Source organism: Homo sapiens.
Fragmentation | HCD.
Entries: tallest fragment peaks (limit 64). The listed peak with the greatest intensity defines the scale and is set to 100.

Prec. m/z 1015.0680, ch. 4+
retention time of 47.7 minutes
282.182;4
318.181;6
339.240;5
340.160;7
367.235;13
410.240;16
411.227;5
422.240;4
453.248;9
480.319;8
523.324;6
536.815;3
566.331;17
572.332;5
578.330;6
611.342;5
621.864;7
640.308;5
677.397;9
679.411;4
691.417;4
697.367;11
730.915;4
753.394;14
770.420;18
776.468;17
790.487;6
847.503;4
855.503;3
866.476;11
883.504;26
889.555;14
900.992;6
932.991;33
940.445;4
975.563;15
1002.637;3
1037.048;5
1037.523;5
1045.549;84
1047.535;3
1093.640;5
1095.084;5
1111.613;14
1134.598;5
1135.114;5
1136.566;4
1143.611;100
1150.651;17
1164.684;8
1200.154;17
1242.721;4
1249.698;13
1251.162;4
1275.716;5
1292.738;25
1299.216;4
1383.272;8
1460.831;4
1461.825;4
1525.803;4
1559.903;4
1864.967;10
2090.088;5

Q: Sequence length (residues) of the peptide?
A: Residues: 37.

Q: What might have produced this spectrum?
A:
  GFLPQNILPLAQPAVVLPVPQPEIM[Oxidation]EVPKAKDTVYTK	99%

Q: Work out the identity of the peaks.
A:
mz,ion
411.23,y3
611.34,y5
1150.65,y10
1525.80,y13
1864.97,y16
932.99,y16++
2090.09,y18
1045.55,y18++
697.37,y18+++
1095.08,y19++
1143.61,y20++
1200.15,y21++
1299.22,y23++
866.48,y23+++
1383.27,y25++
318.18,b3
770.42,b7
883.50,b8
1093.64,b10
1164.68,b11
1292.74,b12
1460.83,b14
1559.90,b15
900.99,y16-CH4SO++
1037.05,y18-NH3++
1111.61,y20-CH4SO++
1134.60,y20-H2O++
640.31,b6-NH3
753.39,b7-NH3
1275.72,b12-NH3
282.18,internal PLA
340.16,internal PQN
367.24,internal PAVV
410.24,internal PLAQ
422.24,internal PVPQ
453.25,internal LPQN
480.32,internal PAVVL
566.33,internal PQNIL
578.33,internal PLAQPA
1461.83,b14 13C

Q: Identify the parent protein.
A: Beta-casein (CSN2, P05814), residues 75 to 111.

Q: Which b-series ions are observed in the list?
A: b3, b7, b8, b10, b11, b12, b14 and b15.

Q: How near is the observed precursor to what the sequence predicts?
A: Expected m/z 1015.0666; deviation +1.4 ppm.